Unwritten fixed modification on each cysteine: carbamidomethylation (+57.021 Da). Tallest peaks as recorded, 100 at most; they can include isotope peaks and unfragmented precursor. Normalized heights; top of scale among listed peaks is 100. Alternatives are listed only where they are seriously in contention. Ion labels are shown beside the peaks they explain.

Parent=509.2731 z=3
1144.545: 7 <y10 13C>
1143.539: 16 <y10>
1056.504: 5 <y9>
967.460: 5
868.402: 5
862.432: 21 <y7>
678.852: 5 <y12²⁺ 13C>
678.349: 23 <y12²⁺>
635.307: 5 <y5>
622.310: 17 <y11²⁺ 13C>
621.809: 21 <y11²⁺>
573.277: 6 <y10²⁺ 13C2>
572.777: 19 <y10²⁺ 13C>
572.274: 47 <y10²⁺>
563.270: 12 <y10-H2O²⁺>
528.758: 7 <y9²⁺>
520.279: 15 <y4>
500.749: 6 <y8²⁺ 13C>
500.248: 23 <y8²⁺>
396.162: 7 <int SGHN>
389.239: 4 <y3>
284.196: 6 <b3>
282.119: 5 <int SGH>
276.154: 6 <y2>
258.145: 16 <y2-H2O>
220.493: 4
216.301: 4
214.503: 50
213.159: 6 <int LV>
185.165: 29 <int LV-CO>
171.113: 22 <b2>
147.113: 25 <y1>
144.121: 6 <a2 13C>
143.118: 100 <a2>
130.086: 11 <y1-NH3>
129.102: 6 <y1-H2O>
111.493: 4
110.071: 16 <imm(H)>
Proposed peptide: GILVSGHNLDMLEK
Estimated confidence: firm, 99%
Molecular formula: C66H112N18O21S
Calculated mass: 1524.7970 Da
Mass error: +0.3 ppm
Cleavages seen: 11 of 13
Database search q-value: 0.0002
Residues whose order the peaks leave open: G1-I2, N8-L9

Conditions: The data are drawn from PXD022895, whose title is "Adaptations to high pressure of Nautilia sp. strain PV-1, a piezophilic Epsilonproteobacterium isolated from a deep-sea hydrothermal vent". organism=Nautilia sp. PV-1. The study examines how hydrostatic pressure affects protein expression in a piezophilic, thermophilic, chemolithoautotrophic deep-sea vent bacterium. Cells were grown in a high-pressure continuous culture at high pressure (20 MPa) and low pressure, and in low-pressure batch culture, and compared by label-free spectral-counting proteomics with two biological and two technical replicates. Sample details: strain: PV-1; material: cells; genome: NZ_CP026530. Cleaved with trypsin. MS used: Q Exactive HF.